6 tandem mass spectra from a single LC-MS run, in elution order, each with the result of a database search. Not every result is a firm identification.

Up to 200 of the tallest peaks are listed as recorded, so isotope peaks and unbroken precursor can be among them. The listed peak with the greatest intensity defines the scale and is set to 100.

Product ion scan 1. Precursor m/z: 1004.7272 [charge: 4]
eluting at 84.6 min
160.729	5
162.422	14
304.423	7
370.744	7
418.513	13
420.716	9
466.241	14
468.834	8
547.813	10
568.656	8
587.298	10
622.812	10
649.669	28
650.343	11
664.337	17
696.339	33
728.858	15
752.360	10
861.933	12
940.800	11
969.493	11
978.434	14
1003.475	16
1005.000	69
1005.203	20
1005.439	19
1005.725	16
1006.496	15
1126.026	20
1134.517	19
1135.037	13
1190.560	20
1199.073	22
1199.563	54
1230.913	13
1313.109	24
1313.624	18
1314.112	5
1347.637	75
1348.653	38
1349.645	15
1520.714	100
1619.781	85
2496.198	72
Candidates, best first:
#1 AGSLHKHELAEAM[Oxidation]EVEQEGLVEHQPLEQDDLNFEK	60%
Assigned peaks:
b5+: 466.241
b11++: 587.298
b12++: 622.812
y5+: 650.343
b13++: 696.339
b14-NH3++: 752.360
y19-NH3++: 1126.026
y20-NH3++: 1190.560
y20++: 1199.073
y22++: 1313.109
y11+: 1347.637
b14+: 1520.714
b15+: 1619.781
y21+: 2496.198

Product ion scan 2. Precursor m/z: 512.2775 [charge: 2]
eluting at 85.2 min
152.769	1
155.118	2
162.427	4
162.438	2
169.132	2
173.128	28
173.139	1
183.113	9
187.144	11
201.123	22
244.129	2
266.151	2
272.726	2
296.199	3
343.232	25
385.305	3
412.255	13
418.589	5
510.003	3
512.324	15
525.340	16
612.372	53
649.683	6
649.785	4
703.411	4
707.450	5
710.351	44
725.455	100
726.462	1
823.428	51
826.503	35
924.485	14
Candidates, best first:
#1 VTLSLS[Phospho]PVK	99%
Assigned peaks:
a2+: 173.128
b2-H2O+: 183.113
b2+: 201.123
b3-H2O+: 296.199
y3+: 343.232
y4-H3PO4+: 412.255
y5-H3PO4+: 525.340
y6-H3PO4+: 612.372
y6+: 710.351
y7-H3PO4+: 725.455
y7-H3PO4+ isotope: 726.462
y7+: 823.428
y8-H3PO4+: 826.503
y8+: 924.485

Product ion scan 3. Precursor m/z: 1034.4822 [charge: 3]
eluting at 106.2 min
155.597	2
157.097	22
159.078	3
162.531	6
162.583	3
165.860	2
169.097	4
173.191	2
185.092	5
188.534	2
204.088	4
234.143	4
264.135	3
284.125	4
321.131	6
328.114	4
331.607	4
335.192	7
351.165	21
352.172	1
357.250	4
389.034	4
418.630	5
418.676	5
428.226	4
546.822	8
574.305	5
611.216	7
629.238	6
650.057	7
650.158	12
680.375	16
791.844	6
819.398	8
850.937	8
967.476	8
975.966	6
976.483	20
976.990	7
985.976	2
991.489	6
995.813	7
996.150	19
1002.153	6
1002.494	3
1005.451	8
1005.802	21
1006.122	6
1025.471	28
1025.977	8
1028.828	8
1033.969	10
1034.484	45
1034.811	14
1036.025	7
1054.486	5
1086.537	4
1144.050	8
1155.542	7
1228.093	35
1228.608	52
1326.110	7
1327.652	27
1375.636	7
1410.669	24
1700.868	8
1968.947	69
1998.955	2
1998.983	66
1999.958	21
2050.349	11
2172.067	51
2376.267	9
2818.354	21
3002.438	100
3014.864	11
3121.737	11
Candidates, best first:
#1 SPPS[Phospho]PTPADTAPAMPEDNRPSTWALVTSK	75%
#2 SPPSPT[Phospho]PADTAPAMPEDNRPSTWALVTSK	10%
#3 S[Phospho]PPSPTPADTAPAMPEDNRPSTWALVTSK	5%
Localization is not certain.
Assigned peaks under the best match:
a2+: 157.097
b2+: 185.092
y2+: 234.143
b3-H2O+: 264.135
int(PAD): 284.125
y3+: 335.192
b4-H3PO4+: 351.165
b4-H3PO4+ isotope: 352.172
b6-H2O+: 629.238
y12++: 680.375
y15++: 850.937
y18-H2O++: 991.489
precursor+++: 1034.484
precursor+++ isotope: 1034.811
y20++: 1086.537
y21++: 1144.050
y23++: 1228.093
b26-NH3++: 1375.636
y26++: 1410.669
y15+: 1700.868
y18+: 1999.958
y20+: 2172.067

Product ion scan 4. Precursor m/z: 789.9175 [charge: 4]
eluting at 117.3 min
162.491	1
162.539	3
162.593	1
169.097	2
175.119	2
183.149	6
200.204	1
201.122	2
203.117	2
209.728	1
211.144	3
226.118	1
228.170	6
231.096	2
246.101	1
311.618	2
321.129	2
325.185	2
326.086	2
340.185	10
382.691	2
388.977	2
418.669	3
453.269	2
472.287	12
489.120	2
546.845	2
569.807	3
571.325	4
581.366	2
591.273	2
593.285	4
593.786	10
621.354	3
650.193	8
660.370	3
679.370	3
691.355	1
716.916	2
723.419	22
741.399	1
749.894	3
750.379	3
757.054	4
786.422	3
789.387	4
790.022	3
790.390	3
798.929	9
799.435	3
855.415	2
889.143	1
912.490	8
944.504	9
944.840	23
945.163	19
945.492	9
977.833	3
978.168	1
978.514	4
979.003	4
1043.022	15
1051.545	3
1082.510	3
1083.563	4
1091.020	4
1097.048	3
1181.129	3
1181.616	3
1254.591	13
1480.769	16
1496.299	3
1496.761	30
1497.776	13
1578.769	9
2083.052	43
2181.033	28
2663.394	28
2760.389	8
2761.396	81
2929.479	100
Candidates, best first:
#1 VKPAPLEIKPLAEWEEYTAPVRS[Phospho]PVTR	70%
#2 VKPAPLEIKPLAEWEEY[Phospho]TAPVRSPVTR	15%
Localization is not certain.
Assigned peaks under the best match:
int(PA): 169.097
y1+: 175.119
int(VT): 201.122
b2-NH3+: 211.144
b2+: 228.170
int(PLE): 340.185
int(PLEI): 453.269
y4+: 472.287
int(PLEIK): 581.366
y12-H3PO4++: 679.370
y18-NH3++: 1082.510
y18++: 1091.020
y18-H3PO4+: 2083.052
y18+: 2181.033
y23-H3PO4+: 2663.394
y23+: 2761.396
y25+: 2929.479

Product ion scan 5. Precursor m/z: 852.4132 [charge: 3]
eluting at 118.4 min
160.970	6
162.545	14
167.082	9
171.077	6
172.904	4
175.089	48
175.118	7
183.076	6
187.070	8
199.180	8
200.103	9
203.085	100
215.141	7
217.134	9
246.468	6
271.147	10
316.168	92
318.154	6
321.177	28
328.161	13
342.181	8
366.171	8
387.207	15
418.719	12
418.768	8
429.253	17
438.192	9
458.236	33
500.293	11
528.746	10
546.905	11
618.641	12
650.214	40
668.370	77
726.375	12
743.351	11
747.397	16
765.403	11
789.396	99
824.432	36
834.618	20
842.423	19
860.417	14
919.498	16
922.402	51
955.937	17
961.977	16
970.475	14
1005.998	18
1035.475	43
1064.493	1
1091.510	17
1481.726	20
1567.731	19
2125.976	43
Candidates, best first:
#1 AMLLAQQMTSGSSTLLSS[Phospho]PLHSSK	85%
Assigned peaks:
a2+: 175.089
int(AQ): 200.103
b2+: 203.085
int(TL): 215.141
b3+: 316.168
y3+: 321.177
int(AQQ): 328.161
b4+: 429.253
y4+: 458.236
b5+: 500.293
y6+: 668.370
y8-H3PO4+: 824.432
y8+: 922.402
y18-NH3++: 955.937
b9-H2O+: 970.475
y9+: 1035.475
y15+: 1567.731

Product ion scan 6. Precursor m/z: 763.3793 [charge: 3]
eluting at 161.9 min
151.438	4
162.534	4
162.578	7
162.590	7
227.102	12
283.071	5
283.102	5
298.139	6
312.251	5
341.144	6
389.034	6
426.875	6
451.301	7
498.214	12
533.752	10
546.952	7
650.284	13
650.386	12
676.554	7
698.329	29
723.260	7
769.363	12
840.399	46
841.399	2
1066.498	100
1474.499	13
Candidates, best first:
#1 DNPDQLIIALEPEAASIYC[Carbamidomethyl]R	90%
Assigned peaks:
int(EP): 227.102
int(PEA): 298.139
int(PDQ): 341.144
y3+: 498.214
y9++: 533.752
y5+: 698.329
y6+: 769.363
y7+: 840.399
y7+ isotope: 841.399
y9+: 1066.498

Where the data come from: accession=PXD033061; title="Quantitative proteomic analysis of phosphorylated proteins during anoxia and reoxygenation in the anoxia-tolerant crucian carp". The material is from Carassius carassius. Sample details: material: brain; extract: phosphopeptides (TiO2 enrichment). Digestion: trypsin. Acquisition instrument: Q Exactive.